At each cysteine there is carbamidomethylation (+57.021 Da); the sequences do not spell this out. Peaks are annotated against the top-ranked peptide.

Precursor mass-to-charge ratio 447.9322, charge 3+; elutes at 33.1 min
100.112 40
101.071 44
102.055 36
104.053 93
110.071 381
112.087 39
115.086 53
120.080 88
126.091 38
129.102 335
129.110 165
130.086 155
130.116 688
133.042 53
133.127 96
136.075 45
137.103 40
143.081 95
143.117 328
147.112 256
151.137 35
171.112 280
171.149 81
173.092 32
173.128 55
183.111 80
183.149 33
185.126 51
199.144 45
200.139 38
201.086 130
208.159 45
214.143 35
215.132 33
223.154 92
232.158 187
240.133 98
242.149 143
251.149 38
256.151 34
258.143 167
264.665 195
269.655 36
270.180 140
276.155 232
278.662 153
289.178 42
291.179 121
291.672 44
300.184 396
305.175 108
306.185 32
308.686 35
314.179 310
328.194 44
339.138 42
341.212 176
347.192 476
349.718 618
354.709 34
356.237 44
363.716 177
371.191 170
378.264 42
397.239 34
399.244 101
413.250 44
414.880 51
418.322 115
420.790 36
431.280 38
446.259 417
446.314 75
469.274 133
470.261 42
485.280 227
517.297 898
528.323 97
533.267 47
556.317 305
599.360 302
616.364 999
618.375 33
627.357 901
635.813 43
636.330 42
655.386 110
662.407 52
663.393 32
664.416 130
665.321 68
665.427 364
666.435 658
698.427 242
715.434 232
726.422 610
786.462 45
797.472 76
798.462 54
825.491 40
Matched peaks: 147.112 (y1), 276.155 (y2), 347.192 (y3), 446.259 (y4), 517.297 (y5), 616.364 (y6), 308.686 (y6^2), 715.434 (y7), 786.462 (y8), 356.237 (b3), 485.280 (b4), 556.317 (b5), 278.662 (b5^2), 627.357 (b6), 314.179 (b6^2), 726.422 (b7), 363.716 (b7^2), 825.491 (b8), 413.250 (b8^2), 129.102 (y1-H2O), 130.086 (y1-NH3), 258.143 (y2-H2O), 269.655 (b5-H2O^2), 305.175 (b6-H2O^2), 354.709 (b7-H2O^2), 528.323 (a5), 599.360 (a6), 698.427 (a7), 115.086 (internal AA-CO), 143.081 (internal AA), 143.117 (internal AV-CO), 171.112 (internal AV), 171.149 (internal VV-CO), 173.092 (internal AE-CO), 199.144 (internal VV), 200.139 (internal KA), 201.086 (internal AE), 242.149 (internal AAV), 270.180 (internal AVV), 371.191 (internal EAAV), 102.055 (Imm-E), 112.087 (Imm-R-NH3)
Proposed sequence: RKAEAAVVAVAEK
Probability correct: 0.99
Elemental formula: C58H104N18O18 | Precursor error: -2.1 ppm | Taxon: Homo sapiens | Measured neutral mass: 1340.775 Da | Order not fixed by the main ion series: R1-A3

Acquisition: Sample origin: Homo sapiens. Recorded for this sample: material: cultured cells; method: SILAC triplex (light, medium, heavy), Q Exactive HCD DDA; mixed cell types: embryonic stem cells, embryonic stem cell-derived MSC, bone marrow-derived MSC; extract: chromatin-bound protein fraction; fraction: 12. The digestion used trypsin. Fragmentation used: HCD.